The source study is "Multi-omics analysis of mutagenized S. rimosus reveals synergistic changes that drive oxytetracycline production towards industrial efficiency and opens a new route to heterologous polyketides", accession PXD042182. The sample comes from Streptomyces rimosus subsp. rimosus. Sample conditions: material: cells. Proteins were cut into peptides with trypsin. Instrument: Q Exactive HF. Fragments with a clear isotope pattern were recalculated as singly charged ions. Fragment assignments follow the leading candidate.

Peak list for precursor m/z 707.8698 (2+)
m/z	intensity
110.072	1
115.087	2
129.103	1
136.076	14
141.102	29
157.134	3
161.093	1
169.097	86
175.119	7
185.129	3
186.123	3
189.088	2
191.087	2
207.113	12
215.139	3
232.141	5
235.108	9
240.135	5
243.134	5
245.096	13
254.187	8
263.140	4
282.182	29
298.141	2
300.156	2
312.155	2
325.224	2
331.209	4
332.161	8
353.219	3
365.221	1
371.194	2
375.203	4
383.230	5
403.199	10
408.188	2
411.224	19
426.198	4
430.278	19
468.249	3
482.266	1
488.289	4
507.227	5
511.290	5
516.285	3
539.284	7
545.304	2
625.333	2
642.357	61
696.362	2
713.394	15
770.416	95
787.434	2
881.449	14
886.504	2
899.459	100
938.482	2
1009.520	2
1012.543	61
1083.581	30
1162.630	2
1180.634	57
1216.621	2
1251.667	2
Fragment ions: y1 +R 175.119 | y2 +G 232.141 | y3 +V 331.209 | y4 +V 430.278 | y5 +D 545.304 | y6 +P 642.357 | y7 +A 713.394 | y8 +G 770.416 | y9 +E 899.459 | y10 +I 1012.543 | y11 +A 1083.581 | y12 +P 1180.634 | y13 +A 1251.667 | b2 +YA 235.108 | b3 +P 332.161 | b4 +A 403.199 | b5 +I 516.285 | y6-NH3 625.333 | y7-NH3 696.362 | y9-H2O 881.449 | y12-H2O 1162.630 | a2 207.113 | a4 375.203 | a5 488.289 | int(AP-CO) 141.102 | int(AI-CO) 157.134 | int(AP) 169.097 | int(AI) 185.129 | int(IE-CO) 215.139 | int(APA) 240.135 | int(IE) 243.134 | int(PAI) 282.182 | int(IEG) 300.156 | int(PDV) 312.155 | int(APAI) 353.219 | int(AIEG) 371.194 | int(PAIE) 411.224 | int(PAIEG) 468.249 | int(PAIEGA) 539.284 | immonium Y 136.076
Proposed sequence: YAPAIEGAPDVVGR [0.99]
PTMs: none
Share of listed intensity explained: 91%
Bond coverage: 13 of 13
Organism: Streptomyces rimosus
Order taken from the database: none